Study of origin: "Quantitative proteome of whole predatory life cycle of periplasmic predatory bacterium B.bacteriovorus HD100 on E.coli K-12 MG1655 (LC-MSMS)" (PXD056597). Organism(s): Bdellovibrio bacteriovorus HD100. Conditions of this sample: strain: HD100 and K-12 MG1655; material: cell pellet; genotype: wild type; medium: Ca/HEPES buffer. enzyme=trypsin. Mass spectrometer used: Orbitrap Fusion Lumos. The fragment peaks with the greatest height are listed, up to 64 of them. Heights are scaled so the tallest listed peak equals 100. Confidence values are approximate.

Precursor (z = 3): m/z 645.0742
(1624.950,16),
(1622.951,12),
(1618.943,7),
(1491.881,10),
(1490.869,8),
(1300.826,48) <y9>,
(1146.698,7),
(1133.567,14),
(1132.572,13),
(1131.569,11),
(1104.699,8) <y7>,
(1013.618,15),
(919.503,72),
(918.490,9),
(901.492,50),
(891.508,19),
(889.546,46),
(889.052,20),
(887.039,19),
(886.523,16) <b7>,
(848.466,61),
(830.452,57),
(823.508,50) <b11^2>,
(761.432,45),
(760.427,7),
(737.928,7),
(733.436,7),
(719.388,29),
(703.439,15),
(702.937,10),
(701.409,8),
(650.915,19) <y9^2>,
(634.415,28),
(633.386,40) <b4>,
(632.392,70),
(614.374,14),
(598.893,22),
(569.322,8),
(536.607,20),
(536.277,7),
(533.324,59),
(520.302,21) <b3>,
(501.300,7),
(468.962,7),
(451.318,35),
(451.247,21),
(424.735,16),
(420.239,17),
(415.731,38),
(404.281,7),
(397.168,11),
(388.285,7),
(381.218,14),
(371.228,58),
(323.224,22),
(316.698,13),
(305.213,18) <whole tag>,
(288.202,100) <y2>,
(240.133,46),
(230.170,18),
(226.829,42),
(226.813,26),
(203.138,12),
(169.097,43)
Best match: [TMTpro]-SAGIPVGVIK[TMTpro]DIR
Confidence: fairly high, 90%
Other contenders: n/a
Modifications: a TMTpro tag on the N-terminus and a TMTpro tag on K10
Error: -0.5 ppm
Matched intensity: 20%
Bonds covered: 5 of 12
Protein: ABC-type organic solvent transporter, solute-binding periplasmic protein (Bd3120, Q6MIN3)
Precursor neutral mass: 1932.201 Da